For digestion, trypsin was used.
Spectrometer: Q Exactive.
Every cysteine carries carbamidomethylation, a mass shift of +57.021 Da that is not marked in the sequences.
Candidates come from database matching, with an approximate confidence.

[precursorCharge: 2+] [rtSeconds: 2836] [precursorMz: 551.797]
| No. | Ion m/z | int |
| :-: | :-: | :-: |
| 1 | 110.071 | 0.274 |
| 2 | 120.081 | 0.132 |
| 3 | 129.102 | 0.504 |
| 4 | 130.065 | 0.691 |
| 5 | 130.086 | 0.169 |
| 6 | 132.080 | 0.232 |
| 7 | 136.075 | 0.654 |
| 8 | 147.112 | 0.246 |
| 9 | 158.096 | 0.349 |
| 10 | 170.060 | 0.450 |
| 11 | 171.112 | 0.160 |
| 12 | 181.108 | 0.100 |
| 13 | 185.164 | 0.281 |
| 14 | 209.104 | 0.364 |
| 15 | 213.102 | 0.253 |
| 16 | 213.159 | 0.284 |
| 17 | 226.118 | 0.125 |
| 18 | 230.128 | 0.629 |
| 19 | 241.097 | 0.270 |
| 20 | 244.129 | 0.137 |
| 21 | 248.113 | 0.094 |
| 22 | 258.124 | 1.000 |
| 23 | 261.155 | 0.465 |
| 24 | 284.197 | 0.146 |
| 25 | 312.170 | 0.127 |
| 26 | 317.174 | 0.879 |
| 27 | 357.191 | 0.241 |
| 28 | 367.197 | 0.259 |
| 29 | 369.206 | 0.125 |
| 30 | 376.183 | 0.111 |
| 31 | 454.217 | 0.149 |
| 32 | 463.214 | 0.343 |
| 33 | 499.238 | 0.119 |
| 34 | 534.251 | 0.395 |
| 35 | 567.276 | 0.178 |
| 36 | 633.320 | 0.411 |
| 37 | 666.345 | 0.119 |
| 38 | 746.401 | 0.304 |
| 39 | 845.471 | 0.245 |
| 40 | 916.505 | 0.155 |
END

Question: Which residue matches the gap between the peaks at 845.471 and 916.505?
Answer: The gap equals 71.034 and corresponds to alanine (A), which has a residue mass of 71.037.

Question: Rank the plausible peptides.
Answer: WAVIVASDNK [99%]

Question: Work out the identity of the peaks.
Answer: 129.10 y1-H2O+, 130.09 y1-NH3+, 147.11 y1+, 230.13 a2+, 244.13 y2-NH3+, 258.12 b2+, 261.16 y2+, 284.20 internal-AVI, 357.19 b3+, 376.18 y3+, 463.21 y4+, 534.25 y5+, 633.32 y6+, 746.40 y7+, 845.47 y8+, 916.51 y9+

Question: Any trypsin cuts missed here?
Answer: There are none.